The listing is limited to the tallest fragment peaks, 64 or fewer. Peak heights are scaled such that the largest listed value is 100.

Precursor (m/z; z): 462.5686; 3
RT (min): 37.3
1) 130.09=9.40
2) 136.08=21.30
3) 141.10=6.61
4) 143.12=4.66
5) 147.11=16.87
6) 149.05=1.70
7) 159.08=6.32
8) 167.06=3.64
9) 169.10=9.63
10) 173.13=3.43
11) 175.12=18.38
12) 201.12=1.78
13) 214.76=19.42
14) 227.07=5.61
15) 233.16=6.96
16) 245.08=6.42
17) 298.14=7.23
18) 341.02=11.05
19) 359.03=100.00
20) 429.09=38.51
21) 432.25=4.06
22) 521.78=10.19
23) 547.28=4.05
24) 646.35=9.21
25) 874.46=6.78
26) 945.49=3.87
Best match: EDVPADIVDKER
Est. probability: 99%
Modified residues: none
Formula: C58H96N16O23
Mass error: +0.4 ppm
Explained intensity: 20%
Cleavages seen: 8 of 11
Measured neutral mass: 1384.684 Da
Order taken from the database: E1-D2, D6-I7, K10-E11
Ion assignments:
1) 130.09=9.40 [?]
2) 136.08=21.30 [?]
3) 141.10=6.61 [?]
4) 143.12=4.66 [?]
5) 147.11=16.87 [?]
6) 149.05=1.70 [?]
7) 159.08=6.32 [?]
8) 167.06=3.64 [?]
9) 169.10=9.63 [?]
10) 173.13=3.43 [?]
11) 175.12=18.38 [y(1)]
12) 201.12=1.78 [?]
13) 214.76=19.42 [?]
14) 227.07=5.61 [b(2)-H2O]
15) 233.16=6.96 [?]
16) 245.08=6.42 [b(2)]
17) 298.14=7.23 [?]
18) 341.02=11.05 [?]
19) 359.03=100.00 [?]
20) 429.09=38.51 [?]
21) 432.25=4.06 [y(3)]
22) 521.78=10.19 [y(9)^2]
23) 547.28=4.05 [y(4)]
24) 646.35=9.21 [y(5)]
25) 874.46=6.78 [y(7)]
26) 945.49=3.87 [y(8)]

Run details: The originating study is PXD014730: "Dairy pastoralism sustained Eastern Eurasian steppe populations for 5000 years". The sample: organism: Homo sapiens (ancient); material: dental calculus; extract: demineralized, SP3 protein extraction. Peptides were produced with trypsin as the protease. Measured on Q Exactive.